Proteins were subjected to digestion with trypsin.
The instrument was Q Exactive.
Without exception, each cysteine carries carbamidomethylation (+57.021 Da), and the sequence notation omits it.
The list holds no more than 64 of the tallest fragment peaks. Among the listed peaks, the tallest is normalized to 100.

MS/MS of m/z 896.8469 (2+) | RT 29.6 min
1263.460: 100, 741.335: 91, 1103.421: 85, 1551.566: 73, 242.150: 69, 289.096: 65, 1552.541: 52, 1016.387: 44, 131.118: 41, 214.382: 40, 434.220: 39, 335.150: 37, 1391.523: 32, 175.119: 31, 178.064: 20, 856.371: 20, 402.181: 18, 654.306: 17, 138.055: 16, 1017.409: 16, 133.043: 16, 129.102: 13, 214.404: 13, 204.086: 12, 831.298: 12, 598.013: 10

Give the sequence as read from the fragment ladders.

The precursor at m/z 896.8469, charge 2+, has a neutral mass of 1791.679 Da.

y ions: C-terminus first, starting mass water plus a proton (19.018):
y1 175.119: +156.101 = R
y2 335.150: +160.031 = C(+57.02)
y3 434.220: +99.070 = V
y5 654.306: +220.086 = a mass that would fit G + Y
y6 741.335: +87.029 = S
y7 856.371: +115.036 = D
y8 1016.387: +160.016 = C(+57.02)
y9 1103.421: +87.034 = S
y10 1263.460: +160.039 = C(+57.02)
y11 1391.523: +128.063 = Q
y12 1551.566: +160.043 = C(+57.02)
How far from the last y ion to MH+? 241.12 = a gap, not read here

b-ion series, N-terminus onward, starting at 1.007 (a proton):
b2 242.150: +241.143 = a mass that would fit L/I + Q
b3 402.181: +160.031 = C(+57.02)

Putting the steps together: <241.143>CQCSCDS<220.086>VCR. This is not a full sequence.

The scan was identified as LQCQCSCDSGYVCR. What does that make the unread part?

The gap of 241.143 is LQ, calculated 241.143.
The gap of 220.086 is GY, calculated 220.085.
The whole peptide comes to 1791.680 Da, against 1791.679 measured.

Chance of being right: 99%
Annotation: 175.12 is y1+ | 335.15 is y2+ | 434.22 is y3+ | 654.31 is y5+ | 741.34 is y6+ | 856.37 is y7+ | 1016.39 is y8+ | 1103.42 is y9+ | 1263.46 is y10+ | 1391.52 is y11+ | 1551.57 is y12+ | 242.15 is b2+ | 402.18 is b3+ | 831.30 is y13-H2O++ | 289.10 is internal-QC | 133.04 is imm(C(cam))